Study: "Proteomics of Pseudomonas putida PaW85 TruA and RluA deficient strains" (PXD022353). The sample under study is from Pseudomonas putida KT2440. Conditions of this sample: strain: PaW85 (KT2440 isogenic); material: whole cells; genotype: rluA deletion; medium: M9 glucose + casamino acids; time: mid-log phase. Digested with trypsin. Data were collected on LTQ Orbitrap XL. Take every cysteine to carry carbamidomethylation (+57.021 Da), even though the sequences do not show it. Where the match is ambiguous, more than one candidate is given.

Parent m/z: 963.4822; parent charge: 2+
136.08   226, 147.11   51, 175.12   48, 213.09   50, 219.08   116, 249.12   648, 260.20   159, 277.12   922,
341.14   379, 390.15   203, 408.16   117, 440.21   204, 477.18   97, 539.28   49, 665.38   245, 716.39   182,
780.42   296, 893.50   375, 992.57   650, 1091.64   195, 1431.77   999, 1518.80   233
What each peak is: y1 +K (147.11) | y2 +L (260.20) | y5 +YIE (665.38) | y6 +D (780.42) | y7 +I (893.50) | y8 +V (992.57) | y9 +V (1091.64) | y12 +PDQ (1431.77) | y12++ (716.39) | y13 +S (1518.80) | b2 +EF (277.12) | b3 +M (408.16) | b3-H2O (390.15) | b4-H2O (477.18) | a2 (249.12) | int(PD) (213.09) | int(MS) (219.08) | int(PDQ) (341.14) | int(PDQV) (440.21) | int(PDQVV) (539.28) | Imm-Y (136.08)
Candidates:
#1 EFMSPDQVVIDYIELK, high
Mods: none; Chemical formula: C88H136N18O28S; Share of listed intensity explained: 99%; Protein's organism: Pseudomonas putida; Order not shown by the fragments: E1-F2, P5-Q7, Y12-E14